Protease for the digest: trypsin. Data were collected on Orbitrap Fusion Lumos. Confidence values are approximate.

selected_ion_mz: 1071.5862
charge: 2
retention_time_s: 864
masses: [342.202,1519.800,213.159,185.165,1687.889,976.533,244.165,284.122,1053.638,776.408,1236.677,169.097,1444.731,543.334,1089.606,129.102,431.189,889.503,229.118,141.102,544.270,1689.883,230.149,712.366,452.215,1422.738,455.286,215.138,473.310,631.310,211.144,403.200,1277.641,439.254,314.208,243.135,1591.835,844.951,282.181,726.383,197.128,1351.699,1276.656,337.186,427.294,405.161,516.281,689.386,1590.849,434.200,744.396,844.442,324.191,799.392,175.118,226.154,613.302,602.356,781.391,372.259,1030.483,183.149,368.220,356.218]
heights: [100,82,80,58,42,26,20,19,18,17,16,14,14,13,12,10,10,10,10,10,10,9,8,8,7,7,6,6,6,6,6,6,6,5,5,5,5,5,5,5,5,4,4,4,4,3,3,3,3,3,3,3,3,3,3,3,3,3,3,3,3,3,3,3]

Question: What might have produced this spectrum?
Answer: IVELPAPADFLSLSSETKPK (confidence 99%)

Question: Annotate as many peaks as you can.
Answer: b3 342.202, y14 1519.800, b2 213.159, a2 185.165, y16 1687.889, y9 976.533, y2 244.165, int PAD 284.122, y7 776.408, y11 1236.677, int PA 169.097, y10 1089.606, y1-18 129.102, int PADF 431.189, y8 889.503, int VE 229.118, int PA-28 141.102, int TK 230.149, int PAPAD 452.215, y13 1422.738, b4 455.286, int EL-28 215.138, y4 473.310, int PADFLS 631.310, int LP 211.144, int VELP 439.254, a3 314.208, int EL 243.135, y16^2 iso1 844.951, int LPA 282.181, y12 1351.699, int PAPA 337.186, a4 427.294, int SSET 405.161, y6 689.386, y15 1590.849, y16^2 844.442, b3-18 324.191, y2-18 226.154, y5 602.356, y3 372.259, int LP-28 183.149